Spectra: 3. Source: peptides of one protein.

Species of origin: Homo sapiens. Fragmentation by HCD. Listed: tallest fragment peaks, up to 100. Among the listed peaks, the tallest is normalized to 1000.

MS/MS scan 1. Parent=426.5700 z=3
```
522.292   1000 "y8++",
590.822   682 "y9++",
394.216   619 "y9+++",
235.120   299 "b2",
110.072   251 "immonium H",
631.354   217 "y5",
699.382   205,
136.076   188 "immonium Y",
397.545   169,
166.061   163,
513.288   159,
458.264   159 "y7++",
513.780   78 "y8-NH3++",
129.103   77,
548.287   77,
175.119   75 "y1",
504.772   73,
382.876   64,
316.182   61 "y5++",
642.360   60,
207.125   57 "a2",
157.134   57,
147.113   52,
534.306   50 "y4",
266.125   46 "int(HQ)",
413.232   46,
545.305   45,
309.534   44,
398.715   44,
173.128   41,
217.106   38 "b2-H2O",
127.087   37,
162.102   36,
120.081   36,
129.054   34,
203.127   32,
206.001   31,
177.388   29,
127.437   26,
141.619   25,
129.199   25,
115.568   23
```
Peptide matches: {"PHQQRPPVYR": "fairly high, 90%"}

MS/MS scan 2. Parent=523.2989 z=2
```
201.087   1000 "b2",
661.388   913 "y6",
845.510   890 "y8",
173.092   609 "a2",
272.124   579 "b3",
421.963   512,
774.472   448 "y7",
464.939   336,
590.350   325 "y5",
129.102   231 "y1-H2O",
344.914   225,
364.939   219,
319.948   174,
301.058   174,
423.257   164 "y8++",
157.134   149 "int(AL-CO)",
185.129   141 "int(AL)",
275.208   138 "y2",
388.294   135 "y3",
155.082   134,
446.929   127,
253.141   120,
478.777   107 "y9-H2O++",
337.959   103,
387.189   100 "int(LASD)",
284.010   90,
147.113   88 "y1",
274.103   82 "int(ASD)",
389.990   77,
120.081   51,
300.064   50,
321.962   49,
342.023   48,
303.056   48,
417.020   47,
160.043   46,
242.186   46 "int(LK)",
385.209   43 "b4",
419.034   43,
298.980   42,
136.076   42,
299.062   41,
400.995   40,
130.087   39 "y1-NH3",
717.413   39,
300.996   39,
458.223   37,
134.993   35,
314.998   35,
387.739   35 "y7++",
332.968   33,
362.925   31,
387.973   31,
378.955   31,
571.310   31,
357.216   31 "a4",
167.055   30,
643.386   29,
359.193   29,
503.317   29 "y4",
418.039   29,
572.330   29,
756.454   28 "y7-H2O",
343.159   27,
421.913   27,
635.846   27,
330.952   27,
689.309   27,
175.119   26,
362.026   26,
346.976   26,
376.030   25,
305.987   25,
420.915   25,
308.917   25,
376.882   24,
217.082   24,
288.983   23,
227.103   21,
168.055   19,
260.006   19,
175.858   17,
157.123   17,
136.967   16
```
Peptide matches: {"AQ(deam)ALASDLKK": "high, 99%"}

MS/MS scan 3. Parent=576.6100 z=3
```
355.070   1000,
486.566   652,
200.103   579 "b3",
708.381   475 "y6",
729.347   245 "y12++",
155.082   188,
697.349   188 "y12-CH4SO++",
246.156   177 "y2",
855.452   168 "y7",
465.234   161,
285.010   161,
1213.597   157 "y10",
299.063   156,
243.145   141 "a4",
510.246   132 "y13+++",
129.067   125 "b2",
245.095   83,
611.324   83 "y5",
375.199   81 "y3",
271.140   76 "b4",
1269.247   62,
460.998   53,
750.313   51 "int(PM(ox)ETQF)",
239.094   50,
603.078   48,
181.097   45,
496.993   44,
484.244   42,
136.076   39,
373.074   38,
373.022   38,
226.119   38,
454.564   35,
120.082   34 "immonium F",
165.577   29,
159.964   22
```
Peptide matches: {"AGAAPM(ox)ETQFPHVEAR": "high, 99%"}

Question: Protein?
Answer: Testis-expressed protein 13A (TEX13A, Q9BXU3).

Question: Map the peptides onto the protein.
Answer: AQALASDLKK (104-113), AGAAPMETQFPHVEAR (216-231), PHQQRPPVYR (366-375).

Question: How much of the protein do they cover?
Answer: They account for 36 of the protein's 409 residues (9%).